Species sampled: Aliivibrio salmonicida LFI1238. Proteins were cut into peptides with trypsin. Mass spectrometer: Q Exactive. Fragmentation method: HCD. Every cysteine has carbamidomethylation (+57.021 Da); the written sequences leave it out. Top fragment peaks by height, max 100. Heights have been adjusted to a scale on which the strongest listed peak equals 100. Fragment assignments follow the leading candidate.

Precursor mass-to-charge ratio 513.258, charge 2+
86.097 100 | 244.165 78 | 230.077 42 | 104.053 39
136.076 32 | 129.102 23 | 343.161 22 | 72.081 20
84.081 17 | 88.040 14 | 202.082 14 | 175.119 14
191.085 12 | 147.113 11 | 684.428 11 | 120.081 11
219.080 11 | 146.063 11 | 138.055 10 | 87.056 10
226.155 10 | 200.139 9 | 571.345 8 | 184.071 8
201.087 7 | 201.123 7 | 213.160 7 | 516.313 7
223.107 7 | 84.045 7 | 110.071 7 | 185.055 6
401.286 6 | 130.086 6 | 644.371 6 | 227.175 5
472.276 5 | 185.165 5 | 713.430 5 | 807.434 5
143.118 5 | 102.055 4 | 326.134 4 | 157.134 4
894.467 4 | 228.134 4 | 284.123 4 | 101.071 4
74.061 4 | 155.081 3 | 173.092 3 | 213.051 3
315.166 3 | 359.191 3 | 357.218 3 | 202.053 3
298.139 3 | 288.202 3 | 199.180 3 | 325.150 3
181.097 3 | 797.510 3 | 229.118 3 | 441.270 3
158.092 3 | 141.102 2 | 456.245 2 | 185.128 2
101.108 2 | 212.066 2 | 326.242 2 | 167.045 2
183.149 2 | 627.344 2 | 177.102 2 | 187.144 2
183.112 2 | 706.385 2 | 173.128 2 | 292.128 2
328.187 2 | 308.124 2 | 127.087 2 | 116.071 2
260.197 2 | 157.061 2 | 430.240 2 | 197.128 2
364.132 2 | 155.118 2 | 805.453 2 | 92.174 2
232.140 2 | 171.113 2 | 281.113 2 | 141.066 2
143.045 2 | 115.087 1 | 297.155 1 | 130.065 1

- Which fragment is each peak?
    175.119 y1
  288.202 y2
  401.286 y3
  516.313 y4
  644.371 y5
  807.434 y6
  894.467 y7
  219.080 b2
  158.092 y1-NH3
  627.344 y5-NH3
  364.132 b3-H2O
  191.085 a2
  84.045 Q-NH3 immonium
  86.097 L/I immonium
  88.040 D immonium
  101.071 Q immonium
  104.053 M immonium
  136.076 Y immonium

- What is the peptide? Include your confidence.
  1) MSYQDLIR, 0.99
Probable co-eluting peptide: NDILVLDPK/2 at m/z 513.80, with y1 147.113, b2 230.077, y2 244.165, b3 343.161, y3 359.191, b4 456.245, y4 472.276, y5 571.345, y6 684.428, y7 797.510